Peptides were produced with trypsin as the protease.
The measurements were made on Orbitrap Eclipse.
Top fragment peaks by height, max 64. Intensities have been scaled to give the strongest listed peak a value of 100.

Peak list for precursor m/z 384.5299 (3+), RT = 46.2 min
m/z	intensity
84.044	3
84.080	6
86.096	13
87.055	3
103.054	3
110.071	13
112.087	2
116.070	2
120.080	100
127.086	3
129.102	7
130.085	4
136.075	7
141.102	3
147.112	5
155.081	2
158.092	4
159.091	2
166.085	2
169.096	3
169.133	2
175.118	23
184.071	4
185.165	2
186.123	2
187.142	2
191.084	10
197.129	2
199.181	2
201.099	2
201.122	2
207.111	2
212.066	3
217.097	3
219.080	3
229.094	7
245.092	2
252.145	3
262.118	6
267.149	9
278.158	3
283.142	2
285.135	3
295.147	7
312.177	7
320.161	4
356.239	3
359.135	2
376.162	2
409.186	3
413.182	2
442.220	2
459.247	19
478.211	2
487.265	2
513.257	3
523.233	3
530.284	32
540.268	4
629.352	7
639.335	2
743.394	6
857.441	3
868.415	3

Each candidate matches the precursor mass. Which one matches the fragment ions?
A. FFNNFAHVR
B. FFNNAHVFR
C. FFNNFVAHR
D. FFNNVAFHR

Answer: D (FFNNVAFHR). The b and y ion matches total 7 for A, 7 for B, 8 for C and 10 for D.

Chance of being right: 0.99
Fragment matches: F immonium at 120.080, y4+ at 530.284, y1+ at 175.118, y3+ at 459.247, H immonium at 110.071, a2+ at 267.149, internal NN at 229.094, y5+ at 629.352, y2+ at 312.177, b2+ at 295.147, y6+ at 743.394, internal FN at 262.118, y1-NH3+ at 158.092, y4-NH3+ at 513.257, N immonium at 87.055, y7+ at 857.441, internal FH at 285.135, b3+ at 409.186, b4+ at 523.233, y3-NH3+ at 442.220, internal FNN at 376.162, R-NH3 immonium at 112.087, internal NN-CO at 201.099